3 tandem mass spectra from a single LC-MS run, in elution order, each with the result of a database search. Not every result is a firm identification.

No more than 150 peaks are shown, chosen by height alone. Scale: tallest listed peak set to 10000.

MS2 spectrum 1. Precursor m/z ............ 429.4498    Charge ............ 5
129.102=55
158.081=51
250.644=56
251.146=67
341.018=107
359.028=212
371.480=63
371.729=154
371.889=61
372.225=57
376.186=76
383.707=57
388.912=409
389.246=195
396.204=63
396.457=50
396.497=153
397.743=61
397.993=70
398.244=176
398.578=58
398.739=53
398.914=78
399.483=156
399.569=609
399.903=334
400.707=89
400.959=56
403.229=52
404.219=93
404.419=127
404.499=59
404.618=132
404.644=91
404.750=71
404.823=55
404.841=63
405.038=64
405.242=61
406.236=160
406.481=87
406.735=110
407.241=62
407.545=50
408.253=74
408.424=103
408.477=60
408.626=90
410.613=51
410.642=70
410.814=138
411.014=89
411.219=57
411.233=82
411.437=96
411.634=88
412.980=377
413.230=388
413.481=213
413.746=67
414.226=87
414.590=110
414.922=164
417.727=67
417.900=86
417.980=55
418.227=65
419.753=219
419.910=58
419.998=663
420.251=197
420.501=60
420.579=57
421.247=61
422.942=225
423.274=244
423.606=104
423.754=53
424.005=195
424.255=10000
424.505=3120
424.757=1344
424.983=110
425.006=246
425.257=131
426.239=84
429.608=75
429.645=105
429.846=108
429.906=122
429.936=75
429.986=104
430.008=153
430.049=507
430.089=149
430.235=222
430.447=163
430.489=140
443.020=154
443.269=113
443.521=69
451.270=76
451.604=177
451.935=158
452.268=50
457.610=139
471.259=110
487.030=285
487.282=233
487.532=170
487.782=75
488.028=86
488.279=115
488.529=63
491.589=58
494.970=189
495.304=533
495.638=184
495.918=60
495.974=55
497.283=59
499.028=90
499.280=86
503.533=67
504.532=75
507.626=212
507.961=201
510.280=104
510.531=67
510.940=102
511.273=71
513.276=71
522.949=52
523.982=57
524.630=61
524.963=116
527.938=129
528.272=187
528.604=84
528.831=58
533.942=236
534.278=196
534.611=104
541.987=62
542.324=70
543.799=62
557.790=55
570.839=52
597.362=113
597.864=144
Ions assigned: no ion series assigned
Candidate sequences: unassigned
Precursor neutral mass: 2142.213 Da

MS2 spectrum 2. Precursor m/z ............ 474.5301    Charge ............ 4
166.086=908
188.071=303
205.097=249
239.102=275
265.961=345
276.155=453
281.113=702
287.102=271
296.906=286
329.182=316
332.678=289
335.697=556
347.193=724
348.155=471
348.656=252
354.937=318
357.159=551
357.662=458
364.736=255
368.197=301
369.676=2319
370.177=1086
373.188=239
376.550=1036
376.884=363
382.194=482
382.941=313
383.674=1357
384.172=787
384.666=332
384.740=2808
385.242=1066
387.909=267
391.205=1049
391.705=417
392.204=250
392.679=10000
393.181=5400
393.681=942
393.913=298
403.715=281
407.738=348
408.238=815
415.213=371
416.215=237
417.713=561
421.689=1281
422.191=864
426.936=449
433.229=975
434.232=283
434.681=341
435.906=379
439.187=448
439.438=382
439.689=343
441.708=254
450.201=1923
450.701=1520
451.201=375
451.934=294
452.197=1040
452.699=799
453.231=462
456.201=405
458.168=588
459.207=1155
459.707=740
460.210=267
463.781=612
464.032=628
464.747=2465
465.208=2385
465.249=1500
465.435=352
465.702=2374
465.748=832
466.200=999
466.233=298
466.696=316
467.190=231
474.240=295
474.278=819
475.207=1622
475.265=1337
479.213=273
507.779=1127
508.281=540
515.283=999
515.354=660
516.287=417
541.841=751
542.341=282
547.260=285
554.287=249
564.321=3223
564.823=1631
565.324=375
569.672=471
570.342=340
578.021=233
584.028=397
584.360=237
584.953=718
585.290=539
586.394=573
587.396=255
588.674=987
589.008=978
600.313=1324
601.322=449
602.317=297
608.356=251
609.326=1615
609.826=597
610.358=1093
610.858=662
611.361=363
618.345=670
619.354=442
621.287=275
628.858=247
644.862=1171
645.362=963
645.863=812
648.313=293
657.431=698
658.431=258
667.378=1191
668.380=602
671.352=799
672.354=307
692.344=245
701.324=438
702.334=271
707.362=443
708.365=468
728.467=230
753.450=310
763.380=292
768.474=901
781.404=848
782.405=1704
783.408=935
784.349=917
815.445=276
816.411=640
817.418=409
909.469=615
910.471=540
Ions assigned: 768.474 y7, 384.740 y7(2+), 373.188 b6(2+), 816.411 b7 +A, 507.779 b9(2+) +VV, 564.321 b10(2+) +L, 376.550 b10(3+), 588.674 b16(3+), 376.884 b10(3+) 13C, 385.242 y7(2+) 13C, 508.281 b9(2+) 13C, 564.823 b10(2+) 13C, 565.324 b10(2+) 13C2, 589.008 b16(3+) 13C, 817.418 b7 13C
Candidate sequences: {"RRLM(ox)GDAVVLPNGRVIL": "40%"}
Precursor neutral mass: 1894.091 Da

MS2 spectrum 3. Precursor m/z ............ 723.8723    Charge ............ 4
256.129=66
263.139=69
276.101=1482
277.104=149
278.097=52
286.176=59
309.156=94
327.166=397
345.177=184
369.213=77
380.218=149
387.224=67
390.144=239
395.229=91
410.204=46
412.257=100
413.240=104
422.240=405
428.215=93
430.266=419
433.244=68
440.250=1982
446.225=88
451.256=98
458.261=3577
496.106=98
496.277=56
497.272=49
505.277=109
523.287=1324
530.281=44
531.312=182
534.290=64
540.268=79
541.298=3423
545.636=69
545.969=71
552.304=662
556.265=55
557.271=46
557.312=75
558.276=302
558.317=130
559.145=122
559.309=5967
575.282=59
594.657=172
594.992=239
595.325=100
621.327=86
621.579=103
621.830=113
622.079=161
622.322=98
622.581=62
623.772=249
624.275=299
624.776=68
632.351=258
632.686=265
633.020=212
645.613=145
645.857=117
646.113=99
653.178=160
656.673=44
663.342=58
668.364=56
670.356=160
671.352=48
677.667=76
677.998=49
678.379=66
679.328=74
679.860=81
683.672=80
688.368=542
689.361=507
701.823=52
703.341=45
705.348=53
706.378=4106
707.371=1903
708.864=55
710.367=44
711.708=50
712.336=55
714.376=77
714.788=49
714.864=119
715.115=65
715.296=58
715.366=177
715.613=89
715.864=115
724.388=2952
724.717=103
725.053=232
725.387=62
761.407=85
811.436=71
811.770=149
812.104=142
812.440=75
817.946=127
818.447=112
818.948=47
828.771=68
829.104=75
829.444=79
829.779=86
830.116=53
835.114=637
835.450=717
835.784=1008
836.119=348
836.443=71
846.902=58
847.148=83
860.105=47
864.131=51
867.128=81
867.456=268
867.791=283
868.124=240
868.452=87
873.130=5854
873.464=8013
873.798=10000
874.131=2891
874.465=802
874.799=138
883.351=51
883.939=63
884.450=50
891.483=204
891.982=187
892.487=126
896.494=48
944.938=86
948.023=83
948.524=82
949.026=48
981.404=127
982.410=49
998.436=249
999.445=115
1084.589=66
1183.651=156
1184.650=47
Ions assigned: no ion series assigned
Candidate sequences: not identified
Precursor neutral mass: 2891.460 Da

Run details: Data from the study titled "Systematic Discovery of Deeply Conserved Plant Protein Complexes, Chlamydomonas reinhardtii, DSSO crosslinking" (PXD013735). Sample organism: Chlamydomonas reinhardtii. For digestion, chymotrypsin was used. Fragmentation by CID; spectra measured on Orbitrap Fusion Lumos.